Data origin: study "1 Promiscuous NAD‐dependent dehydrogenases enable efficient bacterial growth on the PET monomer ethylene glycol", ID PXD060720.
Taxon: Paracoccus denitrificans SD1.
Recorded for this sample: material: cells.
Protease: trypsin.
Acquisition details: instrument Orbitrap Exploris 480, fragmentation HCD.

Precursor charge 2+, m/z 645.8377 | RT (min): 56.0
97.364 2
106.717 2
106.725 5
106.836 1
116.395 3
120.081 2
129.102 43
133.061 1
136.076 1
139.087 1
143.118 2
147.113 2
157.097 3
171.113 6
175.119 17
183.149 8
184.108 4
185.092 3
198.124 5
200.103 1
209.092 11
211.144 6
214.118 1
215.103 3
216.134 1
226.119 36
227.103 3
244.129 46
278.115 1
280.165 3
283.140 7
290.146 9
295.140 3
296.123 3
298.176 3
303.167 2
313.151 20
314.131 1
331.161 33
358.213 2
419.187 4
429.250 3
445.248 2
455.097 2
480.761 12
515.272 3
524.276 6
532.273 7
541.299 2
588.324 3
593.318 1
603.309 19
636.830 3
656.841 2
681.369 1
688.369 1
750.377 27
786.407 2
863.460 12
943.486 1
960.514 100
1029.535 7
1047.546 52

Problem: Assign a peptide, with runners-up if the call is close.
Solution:
  DKSPLFALEDR 99%

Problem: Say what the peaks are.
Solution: 120.081 -> imm(F), 157.097 -> internal-SP-CO, 175.119 -> y(1), 183.149 -> internal-PL-CO, 185.092 -> internal-SP, 211.144 -> internal-PL, 216.134 -> a(2), 226.119 -> b(2)-H2O, 227.103 -> b(2)-NH3, 244.129 -> b(2), 280.165 -> internal-SPL-H2O, 290.146 -> y(2), 298.176 -> internal-SPL, 303.167 -> a(3), 313.151 -> b(3)-H2O, 314.131 -> b(3)-NH3, 331.161 -> b(3), 358.213 -> internal-PLF, 419.187 -> y(3), 429.250 -> internal-PLFA, 445.248 -> internal-SPLF, 480.761 -> y(8)++, 515.272 -> y(9)-H2O++, 524.276 -> y(9)++, 532.273 -> y(4), 541.299 -> b(5), 588.324 -> y(10)++, 603.309 -> y(5), 636.830 -> parent-H2O++, 688.369 -> b(6), 750.377 -> y(6), 863.460 -> y(7), 943.486 -> y(8)-NH3, 960.514 -> y(8), 1029.535 -> y(9)-H2O, 1047.546 -> y(9)

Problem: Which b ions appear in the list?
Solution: b2, b3, b5 and b6.